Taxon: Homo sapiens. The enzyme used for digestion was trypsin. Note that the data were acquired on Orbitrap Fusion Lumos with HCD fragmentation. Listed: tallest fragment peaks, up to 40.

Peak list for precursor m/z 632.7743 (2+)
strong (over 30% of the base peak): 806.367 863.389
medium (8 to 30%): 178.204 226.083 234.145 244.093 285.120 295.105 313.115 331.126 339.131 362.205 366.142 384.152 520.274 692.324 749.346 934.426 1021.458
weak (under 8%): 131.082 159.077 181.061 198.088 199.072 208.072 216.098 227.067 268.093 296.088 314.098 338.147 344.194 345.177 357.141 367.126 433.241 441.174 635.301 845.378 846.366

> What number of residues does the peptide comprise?
The peptide is 14 residues long.

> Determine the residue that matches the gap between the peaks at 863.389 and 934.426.
The gap amounts to 71.037; the matching residue is alanine (A) at residue mass 71.037.

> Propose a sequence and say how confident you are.
- ENSAGGGGDSAQSK [99%]

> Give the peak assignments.
131.08 → SA-28 internal
159.08 → SA internal
216.10 → a2
226.08 → b2-18
227.07 → b2-17
234.15 → y2
244.09 → b2
313.12 → b3-18
314.10 → b3-17
331.13 → b3
344.19 → y3-18
345.18 → y3-17
362.21 → y3
384.15 → b4-18
433.24 → y4
441.17 → b5-18
520.27 → y5
635.30 → y6
692.32 → y7
749.35 → y8
806.37 → y9
845.38 → y10-18
846.37 → y10-17
863.39 → y10
934.43 → y11
1021.46 → y12

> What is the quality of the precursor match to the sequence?
Calc. m/z 632.7736, error +1.0 ppm.

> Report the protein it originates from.
Histone-lysine N-methyltransferase SETD5 (SETD5, Q9C0A6), residues 1080 to 1093.